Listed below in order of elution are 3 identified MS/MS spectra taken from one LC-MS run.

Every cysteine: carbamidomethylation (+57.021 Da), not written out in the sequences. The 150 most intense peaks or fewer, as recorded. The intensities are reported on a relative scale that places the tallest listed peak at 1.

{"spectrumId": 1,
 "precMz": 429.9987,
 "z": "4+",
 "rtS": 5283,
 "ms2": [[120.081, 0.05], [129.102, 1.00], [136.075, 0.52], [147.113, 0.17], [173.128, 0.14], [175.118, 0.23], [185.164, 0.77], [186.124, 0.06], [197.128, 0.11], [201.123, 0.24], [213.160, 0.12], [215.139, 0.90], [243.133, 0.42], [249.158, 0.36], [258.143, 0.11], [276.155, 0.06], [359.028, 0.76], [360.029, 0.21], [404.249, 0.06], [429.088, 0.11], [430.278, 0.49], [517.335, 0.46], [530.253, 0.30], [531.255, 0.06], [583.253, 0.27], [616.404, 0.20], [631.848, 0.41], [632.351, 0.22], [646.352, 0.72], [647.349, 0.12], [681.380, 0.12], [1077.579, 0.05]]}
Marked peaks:
mz,ion
147.11,y1+ +K
276.16,y2+ +E
404.25,y3+ +K
517.34,y4+ +L
616.40,y5+ +V
1077.58,y10+
631.85,y12++ +GK
681.38,y13++ +V
243.13,b2+ +IE
129.10,y1-H2O+
258.14,y2-H2O+
215.14,a2+
632.35,y12++ M+1
Likeliest peptide: IELVGKDGSTTVLKEK
Certainty: very strong
Competing matches: none
Neutral mass: 1715.966 Da

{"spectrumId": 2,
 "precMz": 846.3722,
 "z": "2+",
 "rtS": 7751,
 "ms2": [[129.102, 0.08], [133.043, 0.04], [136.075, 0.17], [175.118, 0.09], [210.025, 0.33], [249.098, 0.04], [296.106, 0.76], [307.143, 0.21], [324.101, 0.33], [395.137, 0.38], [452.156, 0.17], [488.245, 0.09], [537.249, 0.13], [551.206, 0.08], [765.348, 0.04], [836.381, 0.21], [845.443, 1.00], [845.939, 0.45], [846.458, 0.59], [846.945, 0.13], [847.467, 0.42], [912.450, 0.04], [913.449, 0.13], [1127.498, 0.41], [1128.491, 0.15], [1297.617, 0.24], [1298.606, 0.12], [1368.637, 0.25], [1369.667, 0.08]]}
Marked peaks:
mz,ion
307.14,y2+ +CK
551.21,y4+ +ED
765.35,y6+ +TI
836.38,y7+ +A
1127.50,y9+ +YQ
1297.62,y11+ +GI
1368.64,y12+ +A
324.10,b2+ +CY
395.14,b3+ +A
452.16,b4+ +G
129.10,y1-H2O+
133.04,a1+
296.11,a2+
136.08,immonium Y
1128.49,y9+ M+1
Likeliest peptide: CYAGIYQATIEDCK
Certainty: very strong
Competing matches: none
Neutral mass: 1690.730 Da

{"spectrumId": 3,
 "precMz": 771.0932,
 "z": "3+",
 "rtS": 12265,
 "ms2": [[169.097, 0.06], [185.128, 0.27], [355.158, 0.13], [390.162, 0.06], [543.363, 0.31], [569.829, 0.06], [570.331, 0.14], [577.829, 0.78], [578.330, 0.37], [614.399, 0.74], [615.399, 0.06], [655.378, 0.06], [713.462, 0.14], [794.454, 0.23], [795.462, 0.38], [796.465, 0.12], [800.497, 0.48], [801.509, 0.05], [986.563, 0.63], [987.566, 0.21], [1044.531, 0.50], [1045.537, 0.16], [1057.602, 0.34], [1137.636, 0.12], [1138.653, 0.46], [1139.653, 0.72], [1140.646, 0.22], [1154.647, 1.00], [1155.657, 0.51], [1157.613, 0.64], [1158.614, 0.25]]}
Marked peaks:
mz,ion
543.36,y5+
614.40,y6+ +A
713.46,y7+ +V
800.50,y8+ +S
986.56,y10+ +GE
1057.60,y11+ +A
1154.65,y12+ +P
577.83,y12++
655.38,b6+
1044.53,b9+ +PYE
1157.61,b10+ +L
1137.64,y12-NH3+
169.10,int PA
185.13,int AL
355.16,int PAGE
390.16,int EPY
578.33,y12++ M+1
615.40,y6+ M+1
987.57,y10+ M+1
1045.54,b9+ M+1
1155.66,y12+ M+1
1158.61,b10+ M+1
Likeliest peptide: IKLNGEPYELPAGESVAALLAR
Certainty: strong
Competing matches: none
Neutral mass: 2310.258 Da

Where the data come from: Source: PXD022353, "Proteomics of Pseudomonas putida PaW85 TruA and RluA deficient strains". Source organism: Pseudomonas putida KT2440. Recorded for this sample: strain: PaW85 (KT2440 isogenic); material: whole cells; genotype: truA deletion; medium: M9 glucose + casamino acids; time: mid-log phase. The digest was prepared with trypsin. Mass spectrometer used: LTQ Orbitrap XL.